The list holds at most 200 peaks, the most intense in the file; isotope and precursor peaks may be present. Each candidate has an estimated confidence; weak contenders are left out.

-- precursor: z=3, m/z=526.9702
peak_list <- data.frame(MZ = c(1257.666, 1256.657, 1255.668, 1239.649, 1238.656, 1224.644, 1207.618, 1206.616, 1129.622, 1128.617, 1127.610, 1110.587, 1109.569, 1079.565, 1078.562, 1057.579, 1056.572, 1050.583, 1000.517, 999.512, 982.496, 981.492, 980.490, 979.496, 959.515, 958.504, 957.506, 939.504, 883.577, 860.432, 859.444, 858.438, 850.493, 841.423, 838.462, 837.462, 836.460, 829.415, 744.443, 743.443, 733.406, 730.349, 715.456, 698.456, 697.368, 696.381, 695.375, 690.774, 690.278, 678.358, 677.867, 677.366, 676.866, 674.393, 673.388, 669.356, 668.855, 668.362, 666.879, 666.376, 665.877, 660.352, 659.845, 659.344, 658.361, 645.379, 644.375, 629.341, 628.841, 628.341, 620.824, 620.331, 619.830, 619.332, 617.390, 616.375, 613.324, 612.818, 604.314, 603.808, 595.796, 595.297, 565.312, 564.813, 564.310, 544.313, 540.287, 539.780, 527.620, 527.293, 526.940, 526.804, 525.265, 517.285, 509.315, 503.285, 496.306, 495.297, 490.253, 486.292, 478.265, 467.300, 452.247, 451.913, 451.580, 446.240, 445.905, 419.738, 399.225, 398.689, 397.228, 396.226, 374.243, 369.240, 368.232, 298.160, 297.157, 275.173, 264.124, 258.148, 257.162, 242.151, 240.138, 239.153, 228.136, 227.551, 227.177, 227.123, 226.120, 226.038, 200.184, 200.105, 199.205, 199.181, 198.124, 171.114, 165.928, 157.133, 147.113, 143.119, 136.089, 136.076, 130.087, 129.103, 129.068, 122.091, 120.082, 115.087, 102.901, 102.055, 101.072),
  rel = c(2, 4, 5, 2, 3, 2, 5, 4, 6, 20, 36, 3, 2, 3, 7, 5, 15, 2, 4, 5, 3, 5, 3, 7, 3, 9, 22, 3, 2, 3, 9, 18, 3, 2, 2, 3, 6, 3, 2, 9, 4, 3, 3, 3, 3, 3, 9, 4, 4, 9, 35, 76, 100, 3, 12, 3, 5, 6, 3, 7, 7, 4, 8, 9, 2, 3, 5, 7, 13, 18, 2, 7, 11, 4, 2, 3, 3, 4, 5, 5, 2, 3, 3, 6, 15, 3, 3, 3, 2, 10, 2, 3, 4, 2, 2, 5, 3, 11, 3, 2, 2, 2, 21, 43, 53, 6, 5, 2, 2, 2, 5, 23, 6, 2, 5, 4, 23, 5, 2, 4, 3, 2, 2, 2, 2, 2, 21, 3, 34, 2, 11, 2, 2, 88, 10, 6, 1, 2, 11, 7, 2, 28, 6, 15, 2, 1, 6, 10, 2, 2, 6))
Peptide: unidentified
Precursor neutral mass: 1577.889 Da

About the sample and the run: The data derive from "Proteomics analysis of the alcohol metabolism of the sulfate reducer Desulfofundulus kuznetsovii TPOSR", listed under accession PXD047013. Biological source: Desulfofundulus sp. TPOSR. Conditions of this sample: strain: TPOSR (DSM 110707); genome: GCF_011393055.1; material: cells; treatment: lactate (20 mM) as electron donor; time: mid-exponential phase. For digestion, trypsin was used. Precursors were fragmented using HCD; instrument: Orbitrap Exploris 480.